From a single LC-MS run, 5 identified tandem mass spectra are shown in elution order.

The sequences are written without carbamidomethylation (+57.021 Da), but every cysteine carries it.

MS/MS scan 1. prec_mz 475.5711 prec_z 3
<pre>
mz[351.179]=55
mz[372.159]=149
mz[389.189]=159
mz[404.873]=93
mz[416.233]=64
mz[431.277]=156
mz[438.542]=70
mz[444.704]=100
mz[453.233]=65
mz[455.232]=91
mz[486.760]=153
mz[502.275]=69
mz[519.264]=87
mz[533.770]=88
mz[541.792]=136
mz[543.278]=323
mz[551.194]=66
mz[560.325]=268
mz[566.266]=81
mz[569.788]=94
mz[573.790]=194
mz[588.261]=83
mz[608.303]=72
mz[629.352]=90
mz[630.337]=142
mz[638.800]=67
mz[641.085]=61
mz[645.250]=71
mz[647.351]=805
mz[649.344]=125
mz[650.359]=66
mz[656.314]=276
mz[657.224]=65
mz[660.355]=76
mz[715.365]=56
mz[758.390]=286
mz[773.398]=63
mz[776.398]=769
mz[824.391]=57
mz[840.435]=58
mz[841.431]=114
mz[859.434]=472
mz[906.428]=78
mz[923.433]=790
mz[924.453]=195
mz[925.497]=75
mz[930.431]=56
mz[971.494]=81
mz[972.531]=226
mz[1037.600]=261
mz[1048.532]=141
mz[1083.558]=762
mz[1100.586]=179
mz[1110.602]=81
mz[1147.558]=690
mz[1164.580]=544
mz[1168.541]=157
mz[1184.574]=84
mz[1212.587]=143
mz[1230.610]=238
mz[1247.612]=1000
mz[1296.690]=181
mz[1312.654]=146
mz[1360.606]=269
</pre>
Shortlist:
1. LM(+15.99)QLM(+15.99)ESEQKR (high)
Theoretical neutral mass: 1423.6799 Da
Mass error: +8.1 ppm
Protein: Kinectin (Ktn1, Q61595)
Species: Mus musculus
Precursor neutral mass: 1423.691 Da
Fragment annotation: 372.159 = b3-NH3+; 389.189 = b3+; 431.277 = y3+; 502.275 = b4+; 560.325 = y4+; 573.790 = y9-H2O++; 647.351 = y5+; 656.314 = y10++; 758.390 = y6-H2O+; 776.398 = y6+; 859.434 = y7-CH4SO+; 923.433 = y7+; 930.431 = b8-CH4SO+; 1100.586 = y9-CH4SO+; 1147.558 = y9-NH3+; 1164.580 = y9+; 1247.612 = y10-CH4SO+

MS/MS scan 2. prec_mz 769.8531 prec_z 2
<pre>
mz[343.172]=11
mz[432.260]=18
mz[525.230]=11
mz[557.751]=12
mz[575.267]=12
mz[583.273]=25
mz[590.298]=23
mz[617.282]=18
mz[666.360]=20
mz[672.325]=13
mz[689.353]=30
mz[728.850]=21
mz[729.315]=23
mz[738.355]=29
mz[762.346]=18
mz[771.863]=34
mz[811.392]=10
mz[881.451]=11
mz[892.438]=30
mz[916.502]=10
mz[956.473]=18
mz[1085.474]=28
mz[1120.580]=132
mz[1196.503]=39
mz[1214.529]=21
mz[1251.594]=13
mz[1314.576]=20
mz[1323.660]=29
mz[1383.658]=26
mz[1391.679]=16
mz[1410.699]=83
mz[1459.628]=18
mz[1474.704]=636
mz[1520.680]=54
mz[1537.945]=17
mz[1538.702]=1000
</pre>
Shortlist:
1. (-17.03)-QLTQEM(+15.99)M(+15.99)TEKER (fairly high)
Theoretical neutral mass: 1537.6752 Da
Mass error: +10.7 ppm
Protein: Kinectin 1 (Ktn1, F8VQC7)
Species: Mus musculus
Precursor neutral mass: 1537.692 Da
Fragment annotation: 432.260 = y3+; 583.273 = b5+; 1085.474 = y8+; 1196.503 = y9-NH3+; 1314.576 = y10+

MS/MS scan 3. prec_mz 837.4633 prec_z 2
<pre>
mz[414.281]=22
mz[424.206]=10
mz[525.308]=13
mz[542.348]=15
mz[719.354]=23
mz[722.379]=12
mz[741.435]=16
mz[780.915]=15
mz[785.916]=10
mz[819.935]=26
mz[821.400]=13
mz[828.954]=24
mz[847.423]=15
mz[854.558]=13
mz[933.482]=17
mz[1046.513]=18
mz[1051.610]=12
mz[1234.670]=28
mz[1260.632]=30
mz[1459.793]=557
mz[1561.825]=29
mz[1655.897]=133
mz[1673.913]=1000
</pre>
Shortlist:
1. LTPQHDQIQAQPLGK (fairly high)
Theoretical neutral mass: 1672.8897 Da
Mass error: +13.4 ppm
Protein: mRNA-decapping enzyme 1A (Dcp1a, Q91YD3)
Species: Mus musculus
Precursor neutral mass: 1672.912 Da
Fragment annotation: 414.281 = y4+; 525.308 = y5-NH3+; 719.354 = internal PQHDQI; 741.435 = y7+; 780.915 = y14++; 828.954 = p-NH3++; 933.482 = b8+; 1234.670 = y11+; 1260.632 = b11+; 1459.793 = y13+; 1673.913 = p+

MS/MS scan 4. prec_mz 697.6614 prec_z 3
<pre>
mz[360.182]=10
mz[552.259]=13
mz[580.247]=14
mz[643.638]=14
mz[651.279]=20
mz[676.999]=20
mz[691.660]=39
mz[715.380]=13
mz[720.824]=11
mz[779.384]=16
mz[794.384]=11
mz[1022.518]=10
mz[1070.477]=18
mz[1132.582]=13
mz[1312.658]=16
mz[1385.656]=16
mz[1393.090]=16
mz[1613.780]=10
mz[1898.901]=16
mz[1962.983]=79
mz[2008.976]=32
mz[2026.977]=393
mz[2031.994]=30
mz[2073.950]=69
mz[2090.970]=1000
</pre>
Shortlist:
1. EREHLEM(+15.99)ELEKAEM(+15.99)ER (fairly high)
Theoretical neutral mass: 2089.9409 Da
Mass error: +10.3 ppm
Precursor neutral mass: 2089.962 Da
Fragment annotation: 552.259 = b4+; 580.247 = y4+; 651.279 = y5+; 691.660 = p-H2O+++; 715.380 = y6-CH4SO+; 779.384 = y6+; 794.384 = b6+; 1070.477 = b8+; 2090.970 = p+

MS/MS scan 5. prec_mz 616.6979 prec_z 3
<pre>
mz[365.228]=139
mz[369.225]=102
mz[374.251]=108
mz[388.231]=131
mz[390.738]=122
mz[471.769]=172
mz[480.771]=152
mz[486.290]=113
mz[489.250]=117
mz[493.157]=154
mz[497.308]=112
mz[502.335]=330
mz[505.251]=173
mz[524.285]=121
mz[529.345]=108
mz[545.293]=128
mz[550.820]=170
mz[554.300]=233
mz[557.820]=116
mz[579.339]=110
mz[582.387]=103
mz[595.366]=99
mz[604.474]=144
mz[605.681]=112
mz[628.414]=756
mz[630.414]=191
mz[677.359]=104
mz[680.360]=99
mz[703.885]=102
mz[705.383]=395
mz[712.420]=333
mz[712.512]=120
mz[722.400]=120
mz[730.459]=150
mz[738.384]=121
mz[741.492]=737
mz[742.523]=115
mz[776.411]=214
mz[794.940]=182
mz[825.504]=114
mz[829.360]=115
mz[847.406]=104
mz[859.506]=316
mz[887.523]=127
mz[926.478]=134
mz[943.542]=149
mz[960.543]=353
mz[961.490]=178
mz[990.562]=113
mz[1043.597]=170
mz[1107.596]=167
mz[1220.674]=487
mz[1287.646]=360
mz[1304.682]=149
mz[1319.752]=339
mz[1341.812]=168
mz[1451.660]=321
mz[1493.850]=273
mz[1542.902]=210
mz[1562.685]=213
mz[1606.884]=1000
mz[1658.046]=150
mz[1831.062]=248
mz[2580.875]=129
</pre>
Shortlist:
1. KIISSVIM(+15.99)TEDIKLNK (high)
Theoretical neutral mass: 1847.0438 Da
Mass error: +15.2 ppm
Protein: Eukaryotic translation initiation factor 4 gamma 1 (Eif4g1, Q6NZJ6)
Species: Mus musculus
Precursor neutral mass: 1847.072 Da
Fragment annotation: 471.769 = y8-H2O++; 480.771 = y8++; 486.290 = b9-H2O++; 502.335 = y4+; 529.345 = b5+; 545.293 = y9-H2O++; 554.300 = y9++; 628.414 = b6+; 703.885 = y12++; 730.459 = y6+; 738.384 = y13-H2O++; 741.492 = b7+; 794.940 = y14-H2O++; 859.506 = y7+; 960.543 = y8+; 1107.596 = y9+; 1220.674 = y10+; 1319.752 = y11+; 1606.884 = y14+

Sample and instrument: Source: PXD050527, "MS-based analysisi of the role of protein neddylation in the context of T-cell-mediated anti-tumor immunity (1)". Biological source: Mus musculus. The study asks how protein neddylation (NEDD8 conjugation, dependent on NAE1) shapes CD8+ T-cell anti-tumor function. Proteomes of activated NAE1-knockout CD8+ T cells and of CD8+ T cells treated with the neddylation inhibitor MLN4924 were compared with controls, and NEDD8 interactors were examined. The protease here was trypsin. Mass spectrometer used: timsTOF Pro.